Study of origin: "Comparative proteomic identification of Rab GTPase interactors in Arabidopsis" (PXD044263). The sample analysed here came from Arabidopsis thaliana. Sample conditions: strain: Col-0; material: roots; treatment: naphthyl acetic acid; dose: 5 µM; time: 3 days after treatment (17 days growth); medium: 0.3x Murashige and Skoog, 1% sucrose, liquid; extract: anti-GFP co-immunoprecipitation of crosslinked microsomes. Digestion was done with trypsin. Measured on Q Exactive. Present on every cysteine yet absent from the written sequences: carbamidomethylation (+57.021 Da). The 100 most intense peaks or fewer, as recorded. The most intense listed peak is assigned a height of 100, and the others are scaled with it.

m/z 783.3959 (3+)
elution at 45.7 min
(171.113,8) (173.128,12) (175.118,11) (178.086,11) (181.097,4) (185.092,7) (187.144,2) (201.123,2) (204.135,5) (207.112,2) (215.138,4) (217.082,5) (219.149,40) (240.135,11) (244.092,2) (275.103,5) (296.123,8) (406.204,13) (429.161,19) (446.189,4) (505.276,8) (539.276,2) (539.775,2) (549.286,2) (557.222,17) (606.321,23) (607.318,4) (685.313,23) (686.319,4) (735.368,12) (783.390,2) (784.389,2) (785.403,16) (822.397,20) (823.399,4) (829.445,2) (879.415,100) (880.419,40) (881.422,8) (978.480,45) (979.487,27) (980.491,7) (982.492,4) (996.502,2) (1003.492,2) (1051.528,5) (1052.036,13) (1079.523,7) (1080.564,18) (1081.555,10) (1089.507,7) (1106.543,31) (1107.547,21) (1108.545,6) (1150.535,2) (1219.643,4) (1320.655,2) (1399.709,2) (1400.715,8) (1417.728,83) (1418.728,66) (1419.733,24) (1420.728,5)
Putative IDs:
* FVPSEDQKPTIQVGSETVSGSR, very high
Modified residues: none
Molecular formula: C100H162N28O37
Calculated monoisotopic mass: 2347.1656 Da
Residues whose order the peaks leave open: F1-V2, P3-K8, S19-S21
Ions assigned: 173.128 -> TV-CO internal, 175.118 -> y1, 185.092 -> PS internal, 187.144 -> TI-CO internal, 201.123 -> TV internal, 215.138 -> TI internal, 217.082 -> SE internal, 219.149 -> a2, 244.092 -> DQ internal, 406.204 -> y4, 429.161 -> PSED internal, 505.276 -> y5, 557.222 -> PSEDQ internal, 606.321 -> y6, 607.318 -> y6 isotope, 685.313 -> PSEDQK internal, 686.319 -> PSEDQK internal isotope, 735.368 -> y7, 822.397 -> y8, 823.399 -> y8 isotope, 879.415 -> y9, 880.419 -> y9 isotope, 881.422 -> y9 2nd isotope, 978.480 -> y10, 979.487 -> y10 isotope, 980.491 -> y10 2nd isotope, 1051.528 -> y20++, 1052.036 -> y20++ isotope, 1089.507 -> y11-NH3, 1106.543 -> y11, 1107.547 -> y11 isotope, 1108.545 -> y11 2nd isotope, 1219.643 -> y12, 1320.655 -> y13, 1399.709 -> y14-H2O, 1400.715 -> y14-NH3, 1417.728 -> y14, 1418.728 -> y14 isotope, 1419.733 -> y14 2nd isotope, 1420.728 -> y14 3rd isotope